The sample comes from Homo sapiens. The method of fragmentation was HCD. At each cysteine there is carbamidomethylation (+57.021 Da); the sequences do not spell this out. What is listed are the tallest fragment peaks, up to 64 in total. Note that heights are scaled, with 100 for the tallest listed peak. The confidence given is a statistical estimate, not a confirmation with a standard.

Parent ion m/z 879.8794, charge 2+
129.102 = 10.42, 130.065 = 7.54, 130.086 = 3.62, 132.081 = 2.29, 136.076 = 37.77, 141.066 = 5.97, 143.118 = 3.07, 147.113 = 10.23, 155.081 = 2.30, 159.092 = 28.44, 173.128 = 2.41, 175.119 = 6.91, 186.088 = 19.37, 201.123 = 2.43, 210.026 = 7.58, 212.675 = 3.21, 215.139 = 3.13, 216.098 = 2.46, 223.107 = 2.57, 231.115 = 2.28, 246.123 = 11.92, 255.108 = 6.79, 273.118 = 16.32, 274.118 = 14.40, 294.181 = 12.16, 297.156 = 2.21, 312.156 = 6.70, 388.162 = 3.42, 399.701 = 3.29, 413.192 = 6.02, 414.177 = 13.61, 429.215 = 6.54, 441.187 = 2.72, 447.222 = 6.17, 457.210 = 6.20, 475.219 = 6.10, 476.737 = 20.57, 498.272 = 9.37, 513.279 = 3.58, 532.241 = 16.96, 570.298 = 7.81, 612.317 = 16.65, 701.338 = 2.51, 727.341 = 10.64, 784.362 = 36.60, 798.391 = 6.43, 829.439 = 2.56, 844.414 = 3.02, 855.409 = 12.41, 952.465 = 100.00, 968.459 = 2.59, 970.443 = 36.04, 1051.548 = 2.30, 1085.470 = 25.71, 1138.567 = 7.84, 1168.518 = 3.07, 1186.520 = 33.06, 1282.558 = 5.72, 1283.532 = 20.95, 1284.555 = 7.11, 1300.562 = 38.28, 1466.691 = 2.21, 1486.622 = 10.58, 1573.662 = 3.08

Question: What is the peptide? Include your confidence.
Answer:
  ANSWNTDWGDNGFFK	secure, 99%

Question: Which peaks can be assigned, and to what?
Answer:
ion	m/z
y1	147.113
y2	294.181
y4	498.272
y5	612.317
y6	727.341
y7	784.362
y8	970.443
y9	1085.470
y10	1186.520
y11	1300.562
y12	1486.622
y13	1573.662
b2	186.088
b3	273.118
y1-H2O	129.102
y1-NH3	130.086
y10-H2O	1168.518
y11-H2O	1282.558
y11-NH3	1283.532
b3-H2O	255.108
b4-H2O	441.187
internal NT	216.098
internal SW-CO	246.123
internal SW	274.118
internal NSW	388.162
Imm-W	159.092

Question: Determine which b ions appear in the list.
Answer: b2 and b3.